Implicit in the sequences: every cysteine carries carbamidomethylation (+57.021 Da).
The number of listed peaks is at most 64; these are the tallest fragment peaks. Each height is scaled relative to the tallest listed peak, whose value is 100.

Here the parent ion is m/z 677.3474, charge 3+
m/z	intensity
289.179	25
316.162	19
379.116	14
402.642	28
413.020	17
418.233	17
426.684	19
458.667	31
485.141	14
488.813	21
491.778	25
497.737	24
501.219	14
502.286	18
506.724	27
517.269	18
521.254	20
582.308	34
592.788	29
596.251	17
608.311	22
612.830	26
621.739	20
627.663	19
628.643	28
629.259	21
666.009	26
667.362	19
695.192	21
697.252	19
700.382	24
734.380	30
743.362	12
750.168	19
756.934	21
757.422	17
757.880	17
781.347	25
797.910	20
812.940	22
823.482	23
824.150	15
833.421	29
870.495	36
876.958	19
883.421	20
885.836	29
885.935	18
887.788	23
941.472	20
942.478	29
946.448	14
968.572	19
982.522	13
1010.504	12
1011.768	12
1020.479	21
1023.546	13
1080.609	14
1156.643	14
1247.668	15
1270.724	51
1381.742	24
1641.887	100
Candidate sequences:
1. MQEELEIMRPLLEEAAK, 0.90
Mods: none
Elemental formula: C87H148N22O29S2
Theoretical neutral mass: 2029.0224 Da
Cleavages seen: 7 of 16
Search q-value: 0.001
Protein match: Dynein axonemal heavy chain 1 (Dnah1, E9Q8T7)
Position in protein: 2834-2850
Protein's organism: Mus musculus
Fragment matches:
289.179	25	n/a
316.162	19	n/a
379.116	14	n/a
402.642	28	n/a
413.020	17	n/a
418.233	17	y4
426.684	19	n/a
458.667	31	n/a
485.141	14	n/a
488.813	21	n/a
491.778	25	n/a
497.737	24	n/a
501.219	14	EELE internal
502.286	18	n/a
506.724	27	n/a
517.269	18	n/a
521.254	20	n/a
582.308	34	n/a
592.788	29	n/a
596.251	17	n/a
608.311	22	n/a
612.830	26	n/a
621.739	20	n/a
627.663	19	n/a
628.643	28	n/a
629.259	21	n/a
666.009	26	n/a
667.362	19	n/a
695.192	21	n/a
697.252	19	n/a
700.382	24	y12++
734.380	30	n/a
743.362	12	n/a
750.168	19	n/a
756.934	21	y13++
757.422	17	n/a
757.880	17	n/a
781.347	25	n/a
797.910	20	b13-H2O++
812.940	22	y14-NH3++
823.482	23	n/a
824.150	15	n/a
833.421	29	n/a
870.495	36	y8
876.958	19	y15-H2O++
883.421	20	n/a
885.836	29	n/a
885.935	18	n/a
887.788	23	n/a
941.472	20	y16-NH3++
942.478	29	b16++
946.448	14	n/a
968.572	19	n/a
982.522	13	n/a
1010.504	12	n/a
1011.768	12	n/a
1020.479	21	n/a
1023.546	13	n/a
1080.609	14	n/a
1156.643	14	n/a
1247.668	15	n/a
1270.724	51	y11
1381.742	24	y12-H2O
1641.887	100	y14

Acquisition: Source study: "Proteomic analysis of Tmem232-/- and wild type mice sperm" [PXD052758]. The sample derives from Mus musculus. The sample: material: sperm from caudal epididymis; time: 8 weeks old; multiplexed genotypes: Tmem232 knockout and wild type. Digest: trypsin. The spectra were recorded on timsTOF Pro. Charge deconvolution was applied to those fragments whose charge was readable.